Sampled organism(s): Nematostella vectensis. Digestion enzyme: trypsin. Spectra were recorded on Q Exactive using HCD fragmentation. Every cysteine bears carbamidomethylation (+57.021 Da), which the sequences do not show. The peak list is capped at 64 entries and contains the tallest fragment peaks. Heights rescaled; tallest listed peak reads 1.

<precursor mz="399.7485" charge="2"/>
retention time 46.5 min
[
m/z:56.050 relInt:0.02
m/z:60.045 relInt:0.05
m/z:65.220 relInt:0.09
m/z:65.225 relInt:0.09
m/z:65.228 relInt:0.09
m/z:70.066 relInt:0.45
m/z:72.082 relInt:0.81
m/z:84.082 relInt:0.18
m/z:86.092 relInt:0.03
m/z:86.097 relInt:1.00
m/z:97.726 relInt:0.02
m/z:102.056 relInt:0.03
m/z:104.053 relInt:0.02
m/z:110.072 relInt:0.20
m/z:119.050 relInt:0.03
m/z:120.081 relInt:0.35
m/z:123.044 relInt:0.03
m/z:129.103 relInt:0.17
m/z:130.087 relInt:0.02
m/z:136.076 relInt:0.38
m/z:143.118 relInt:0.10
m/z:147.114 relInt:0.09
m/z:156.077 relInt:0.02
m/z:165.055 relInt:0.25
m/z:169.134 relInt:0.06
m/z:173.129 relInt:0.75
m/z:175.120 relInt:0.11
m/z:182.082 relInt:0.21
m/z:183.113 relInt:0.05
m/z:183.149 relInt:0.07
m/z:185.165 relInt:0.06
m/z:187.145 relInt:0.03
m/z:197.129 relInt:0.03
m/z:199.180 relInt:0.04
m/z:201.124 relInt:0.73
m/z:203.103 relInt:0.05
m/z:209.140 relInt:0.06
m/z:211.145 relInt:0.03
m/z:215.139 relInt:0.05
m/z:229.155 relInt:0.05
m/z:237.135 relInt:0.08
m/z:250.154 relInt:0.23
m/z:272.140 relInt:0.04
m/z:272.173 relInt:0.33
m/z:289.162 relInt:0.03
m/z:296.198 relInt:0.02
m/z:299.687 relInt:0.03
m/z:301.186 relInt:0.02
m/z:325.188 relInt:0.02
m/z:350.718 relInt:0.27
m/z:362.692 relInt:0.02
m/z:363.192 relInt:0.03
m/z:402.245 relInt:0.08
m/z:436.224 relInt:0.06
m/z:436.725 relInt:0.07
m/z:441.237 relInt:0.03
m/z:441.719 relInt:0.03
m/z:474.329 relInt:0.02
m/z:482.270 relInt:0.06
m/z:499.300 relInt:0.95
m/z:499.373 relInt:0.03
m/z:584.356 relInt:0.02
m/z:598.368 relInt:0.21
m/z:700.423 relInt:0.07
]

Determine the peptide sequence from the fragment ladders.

Precursor m/z 399.7485, charge 2+, neutral mass 797.482 Da.

y ladder (C-terminus first), start = water + proton (19.018):
y1 175.120: +156.102 = R
y2 289.162: +114.042 = N
y3 402.245: +113.083 = L/I
y4 499.300: +97.055 = P
y5 598.368: +99.068 = V
Going from the last y ion to the whole peptide (MH+): 200.12 = possibly L/I + S, or T + V

Putting the steps together: [200.12 Da]VPLNR. This is not a full sequence. Mass does not tell L from I, so L stands for either.

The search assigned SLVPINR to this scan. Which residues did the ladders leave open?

The gap of 200.12 is SL, calculated 200.116.
Calculated mass 797.476 Da; observed 797.482 Da.

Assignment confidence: 0.95
Fragment assignments: a1 at 60.045, Imm-P at 70.066, Imm-V at 72.082, Imm-L/I at 86.097, internal VP-CO at 169.134, a2 at 173.129, y1 at 175.120, b2-H2O at 183.113, internal PI-CO at 183.149, internal VP at 197.129, b2 at 201.124, internal PI at 211.145, y4(2+) at 250.154, y2 at 289.162, y5(2+) at 299.687, internal PIN at 325.188, y3 at 402.245, y4-NH3 at 482.270, y4 at 499.300, y5 at 598.368